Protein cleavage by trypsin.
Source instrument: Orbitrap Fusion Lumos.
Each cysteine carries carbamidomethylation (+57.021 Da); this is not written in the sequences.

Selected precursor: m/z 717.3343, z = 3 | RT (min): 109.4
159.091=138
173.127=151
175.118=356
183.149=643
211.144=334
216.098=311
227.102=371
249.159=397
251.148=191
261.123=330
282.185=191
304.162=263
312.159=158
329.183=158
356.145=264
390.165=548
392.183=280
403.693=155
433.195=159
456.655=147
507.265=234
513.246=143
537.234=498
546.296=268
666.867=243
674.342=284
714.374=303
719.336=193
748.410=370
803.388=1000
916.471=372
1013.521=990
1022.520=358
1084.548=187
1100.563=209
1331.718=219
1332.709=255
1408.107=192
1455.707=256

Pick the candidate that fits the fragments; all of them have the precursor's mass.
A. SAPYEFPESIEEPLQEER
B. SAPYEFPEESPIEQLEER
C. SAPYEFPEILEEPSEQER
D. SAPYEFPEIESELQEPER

B, namely SAPYEFPEESPIEQLEER. The b and y ion matches total 4 for A, 10 for B, 3 for C and 3 for D.

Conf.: 0.99
Marked peaks: 803.388 y6+, 1013.521 y8+, 390.165 internal PYE, 537.234 internal PYEF, 916.471 y7+, 175.118 y1+, 674.342 y5+, 546.296 y4+, 356.145 internal PEE, 304.162 y2+, 1455.707 y12+, 507.265 y8++, 1100.563 y9+, 719.336 y12-H2O++